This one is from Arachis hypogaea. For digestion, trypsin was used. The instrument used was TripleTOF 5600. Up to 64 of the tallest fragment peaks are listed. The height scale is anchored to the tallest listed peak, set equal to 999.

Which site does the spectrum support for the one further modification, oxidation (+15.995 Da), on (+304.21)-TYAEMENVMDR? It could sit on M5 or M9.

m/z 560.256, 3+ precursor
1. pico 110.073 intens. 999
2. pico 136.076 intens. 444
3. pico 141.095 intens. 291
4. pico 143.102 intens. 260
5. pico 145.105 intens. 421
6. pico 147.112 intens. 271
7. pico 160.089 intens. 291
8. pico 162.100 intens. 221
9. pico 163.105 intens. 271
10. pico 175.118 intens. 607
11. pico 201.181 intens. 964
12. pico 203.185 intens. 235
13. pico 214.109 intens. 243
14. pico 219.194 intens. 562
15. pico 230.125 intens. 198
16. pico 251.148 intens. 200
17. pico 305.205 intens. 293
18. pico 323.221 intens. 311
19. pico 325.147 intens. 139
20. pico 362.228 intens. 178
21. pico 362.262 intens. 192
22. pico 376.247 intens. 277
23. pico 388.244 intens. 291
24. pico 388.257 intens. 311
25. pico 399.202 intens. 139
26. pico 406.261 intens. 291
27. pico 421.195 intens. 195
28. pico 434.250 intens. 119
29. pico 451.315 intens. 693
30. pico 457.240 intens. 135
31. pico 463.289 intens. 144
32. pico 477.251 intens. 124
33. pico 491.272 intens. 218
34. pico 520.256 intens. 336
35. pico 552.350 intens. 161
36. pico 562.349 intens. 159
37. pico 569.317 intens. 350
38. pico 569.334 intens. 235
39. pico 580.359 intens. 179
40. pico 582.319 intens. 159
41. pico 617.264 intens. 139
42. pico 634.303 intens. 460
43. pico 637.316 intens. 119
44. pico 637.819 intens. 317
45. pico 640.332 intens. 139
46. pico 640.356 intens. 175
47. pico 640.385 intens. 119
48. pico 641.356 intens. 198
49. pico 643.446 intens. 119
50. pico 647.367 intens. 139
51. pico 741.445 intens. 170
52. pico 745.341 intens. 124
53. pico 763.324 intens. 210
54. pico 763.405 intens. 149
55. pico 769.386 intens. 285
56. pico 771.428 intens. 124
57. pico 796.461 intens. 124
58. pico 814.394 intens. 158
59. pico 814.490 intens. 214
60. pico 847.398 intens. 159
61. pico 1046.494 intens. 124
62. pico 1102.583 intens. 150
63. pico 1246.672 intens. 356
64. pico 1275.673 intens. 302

Ion(s) y4 at 520.256 and y5 at 634.303: match for M5, no match for M9. It sits on M5: (+304.21)-TYAEM(+15.99)ENVMDR.

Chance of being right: 98%
Fragment ions: 136.08: imm. Y | 175.12: y1 | 406.26: b1 | 520.26: y4 | 569.32: b2 | 617.26: y5-NH3 | 634.30: y5 | 640.36: b3 | 745.34: y6-H2O